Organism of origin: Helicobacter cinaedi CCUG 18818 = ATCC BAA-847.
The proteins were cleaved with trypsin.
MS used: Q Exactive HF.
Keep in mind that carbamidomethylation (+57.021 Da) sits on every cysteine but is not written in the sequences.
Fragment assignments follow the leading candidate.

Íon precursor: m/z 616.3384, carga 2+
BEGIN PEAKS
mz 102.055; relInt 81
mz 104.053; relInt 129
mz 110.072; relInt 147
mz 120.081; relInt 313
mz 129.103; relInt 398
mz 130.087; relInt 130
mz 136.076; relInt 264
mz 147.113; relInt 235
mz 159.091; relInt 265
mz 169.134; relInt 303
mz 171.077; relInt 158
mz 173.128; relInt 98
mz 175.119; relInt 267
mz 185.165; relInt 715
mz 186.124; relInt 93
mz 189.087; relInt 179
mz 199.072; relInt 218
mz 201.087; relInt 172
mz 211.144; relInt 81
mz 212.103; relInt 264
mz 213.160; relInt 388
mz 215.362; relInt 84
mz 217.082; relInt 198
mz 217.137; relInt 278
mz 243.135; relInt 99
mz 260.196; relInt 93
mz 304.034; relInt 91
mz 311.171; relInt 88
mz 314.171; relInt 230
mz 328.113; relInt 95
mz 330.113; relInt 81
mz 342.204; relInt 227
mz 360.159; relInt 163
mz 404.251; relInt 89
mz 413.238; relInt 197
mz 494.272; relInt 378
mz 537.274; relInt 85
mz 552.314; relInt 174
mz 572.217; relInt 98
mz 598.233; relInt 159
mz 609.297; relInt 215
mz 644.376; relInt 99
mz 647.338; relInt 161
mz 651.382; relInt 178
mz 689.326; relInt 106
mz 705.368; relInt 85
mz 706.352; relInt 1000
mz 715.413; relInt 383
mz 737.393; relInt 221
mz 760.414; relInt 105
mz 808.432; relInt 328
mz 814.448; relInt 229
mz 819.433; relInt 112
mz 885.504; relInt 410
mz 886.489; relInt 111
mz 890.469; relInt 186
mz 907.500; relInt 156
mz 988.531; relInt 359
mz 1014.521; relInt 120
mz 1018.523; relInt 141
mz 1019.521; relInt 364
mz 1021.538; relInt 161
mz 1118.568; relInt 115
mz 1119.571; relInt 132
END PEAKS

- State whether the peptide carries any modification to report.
  Yes, it bears deamidation on N7.

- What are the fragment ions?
  imm(E)	102.055
imm(F)	120.081
y1	175.119
a2	185.165
b2	213.160
int(IEA)	314.171
b3	342.204
b4	413.238
y4	494.272
y5	609.297
y6-NH3	689.326
y6	706.352
y7	819.433
y8	890.469
y9	1019.521

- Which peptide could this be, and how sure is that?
  VIEALPN(deam)ATFR
How sure: very strong